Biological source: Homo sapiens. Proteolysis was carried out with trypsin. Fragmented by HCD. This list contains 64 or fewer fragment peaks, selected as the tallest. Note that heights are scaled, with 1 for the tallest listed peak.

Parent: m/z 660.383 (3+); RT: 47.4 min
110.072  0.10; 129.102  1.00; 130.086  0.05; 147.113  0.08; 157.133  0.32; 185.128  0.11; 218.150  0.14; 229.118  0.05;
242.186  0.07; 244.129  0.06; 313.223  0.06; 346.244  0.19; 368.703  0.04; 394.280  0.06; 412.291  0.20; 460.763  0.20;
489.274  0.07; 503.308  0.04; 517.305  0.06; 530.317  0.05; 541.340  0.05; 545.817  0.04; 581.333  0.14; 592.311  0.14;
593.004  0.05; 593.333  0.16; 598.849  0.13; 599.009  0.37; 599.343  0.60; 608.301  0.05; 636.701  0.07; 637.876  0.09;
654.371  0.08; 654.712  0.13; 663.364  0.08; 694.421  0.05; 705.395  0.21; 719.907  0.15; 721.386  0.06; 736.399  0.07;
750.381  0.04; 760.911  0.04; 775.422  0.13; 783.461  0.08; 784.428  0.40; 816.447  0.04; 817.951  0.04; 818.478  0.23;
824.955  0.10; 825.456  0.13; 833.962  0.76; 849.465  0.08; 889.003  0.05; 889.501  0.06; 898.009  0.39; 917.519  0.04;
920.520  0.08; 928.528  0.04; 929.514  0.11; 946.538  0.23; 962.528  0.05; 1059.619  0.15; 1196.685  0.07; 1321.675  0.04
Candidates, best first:
1) ALKVEIEHLQLLMDKAK, probability 99%
Molecular formula: C89H155N23O25S; Theoretical neutral mass: 1978.1285 Da; From protein: Kinesin-like protein KIF6 (KIF6, Q6ZMV9); Location: 659-675; Protein's organism: Homo sapiens; Observed mass: 1978.127 Da; Residues the ladder does not order: M13-D14
Fragment assignments:
m/z 110.07: imm H
m/z 129.10: y1-H2O
m/z 130.09: y1-NH3
m/z 147.11: y1
m/z 157.13: a2
m/z 185.13: b2
m/z 218.15: y2
m/z 229.12: VE internal
m/z 242.19: LK internal
m/z 244.13: DK internal
m/z 313.22: b3
m/z 346.24: y3
m/z 394.28: b4-H2O
m/z 412.29: b4
m/z 460.76: b8++
m/z 517.31: b9++
m/z 530.32: y9++
m/z 581.33: b10++
m/z 592.31: y5
m/z 598.85: y10++
m/z 599.01: y15+++
m/z 599.34: y15+++ 13C
m/z 636.70: y16+++
m/z 637.88: b11++
m/z 654.71: prec-NH3+++
m/z 663.36: y11++
m/z 694.42: b12++
m/z 705.40: y6
m/z 719.91: y12++
m/z 775.42: y13-H2O++
m/z 783.46: b7
m/z 784.43: y13++
m/z 818.48: y7
m/z 824.96: y14-H2O++
m/z 825.46: y14-NH3++
m/z 833.96: y14++
m/z 889.00: y15-H2O++
m/z 889.50: y15-NH3++
m/z 898.01: y15++
m/z 920.52: b8
m/z 928.53: y8-H2O
m/z 929.51: y8-NH3
m/z 946.54: y8
m/z 1059.62: y9
m/z 1196.69: y10